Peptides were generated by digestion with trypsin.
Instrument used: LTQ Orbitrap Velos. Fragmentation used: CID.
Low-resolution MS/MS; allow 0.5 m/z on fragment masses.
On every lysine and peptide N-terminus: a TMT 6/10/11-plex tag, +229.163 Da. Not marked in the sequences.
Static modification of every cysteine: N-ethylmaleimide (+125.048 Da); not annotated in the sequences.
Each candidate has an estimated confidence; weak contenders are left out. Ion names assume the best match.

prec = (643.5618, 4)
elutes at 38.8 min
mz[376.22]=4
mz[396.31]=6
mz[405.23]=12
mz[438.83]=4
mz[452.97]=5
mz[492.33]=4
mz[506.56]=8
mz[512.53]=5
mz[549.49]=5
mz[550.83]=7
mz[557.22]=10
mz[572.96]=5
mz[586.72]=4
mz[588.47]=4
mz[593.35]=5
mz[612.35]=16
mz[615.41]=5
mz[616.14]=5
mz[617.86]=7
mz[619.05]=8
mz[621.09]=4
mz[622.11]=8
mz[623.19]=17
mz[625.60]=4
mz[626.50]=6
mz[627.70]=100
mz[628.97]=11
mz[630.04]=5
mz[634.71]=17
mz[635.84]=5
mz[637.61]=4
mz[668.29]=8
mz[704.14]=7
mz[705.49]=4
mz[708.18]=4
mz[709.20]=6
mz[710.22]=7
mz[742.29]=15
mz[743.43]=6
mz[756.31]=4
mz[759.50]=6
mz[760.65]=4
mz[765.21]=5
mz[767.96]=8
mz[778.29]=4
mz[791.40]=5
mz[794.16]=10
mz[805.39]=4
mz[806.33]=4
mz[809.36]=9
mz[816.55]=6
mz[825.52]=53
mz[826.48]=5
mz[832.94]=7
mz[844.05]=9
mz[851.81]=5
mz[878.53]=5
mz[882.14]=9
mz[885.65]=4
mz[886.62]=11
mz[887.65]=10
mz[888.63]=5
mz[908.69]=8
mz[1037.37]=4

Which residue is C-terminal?
R (arginine).

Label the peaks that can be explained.
y4 (557.22); y10(2+) (617.86); y11(2+) (668.29); y13(2+) (767.96); y14(2+) (825.52); y15(2+) (882.14); y16(3+) (622.11); b3 (593.35); b4 (708.18); b5 (809.36); b5(2+) (405.23); b7 (1037.37); b13(2+) (844.05)

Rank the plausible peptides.
ESM[Oxidation]DTIDQATHLVEQAHNMR (99%)